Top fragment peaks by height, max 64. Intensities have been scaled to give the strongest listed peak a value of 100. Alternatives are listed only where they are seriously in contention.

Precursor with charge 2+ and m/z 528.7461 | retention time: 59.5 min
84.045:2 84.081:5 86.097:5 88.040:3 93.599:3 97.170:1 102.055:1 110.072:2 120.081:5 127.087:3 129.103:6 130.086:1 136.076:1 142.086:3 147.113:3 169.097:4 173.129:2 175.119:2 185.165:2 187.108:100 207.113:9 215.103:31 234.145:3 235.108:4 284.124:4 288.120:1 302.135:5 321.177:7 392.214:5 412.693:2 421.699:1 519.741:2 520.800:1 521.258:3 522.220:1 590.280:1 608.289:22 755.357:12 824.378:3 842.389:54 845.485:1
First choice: DVSFSEASSK - near certain, 99%
Theoretical neutral mass: 1055.4771 Da; Intensity explained: 90%; Bond coverage: 8 of 9; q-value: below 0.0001; Protein: Paired amphipathic helix protein Sin3a (Sin3A, A0A0B4K765); Residues: 907-916; Neutral mass: 1055.478 Da; Order not shown by the fragments: D1-V2
What each peak is: 84.045 is immonium E-H2O, 84.081 is immonium K-NH3, 88.040 is a1, 102.055 is immonium E, 120.081 is immonium F, 129.103 is y1-H2O, 130.086 is y1-NH3, 147.113 is y1, 187.108 is a2, 207.113 is int(SF-CO), 215.103 is b2, 234.145 is y2, 235.108 is int(SF), 284.124 is b3-H2O, 288.120 is int(SEA), 302.135 is b3, 321.177 is y3, 392.214 is y4, 412.693 is y8-H2O^2, 421.699 is y8^2, 519.741 is parent-H2O^2, 521.258 is y5, 590.280 is y6-H2O, 608.289 is y6, 755.357 is y7, 824.378 is y8-H2O, 842.389 is y8

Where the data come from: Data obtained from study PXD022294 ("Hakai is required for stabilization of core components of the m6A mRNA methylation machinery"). Sample source (organism): Drosophila melanogaster. Sample details: strain: S2R+; material: cells; genotype: control knockdown (lacZ dsRNA). The proteins had been digested by trypsin. Instrument used: Q Exactive Plus. Fragmentation used: HCD.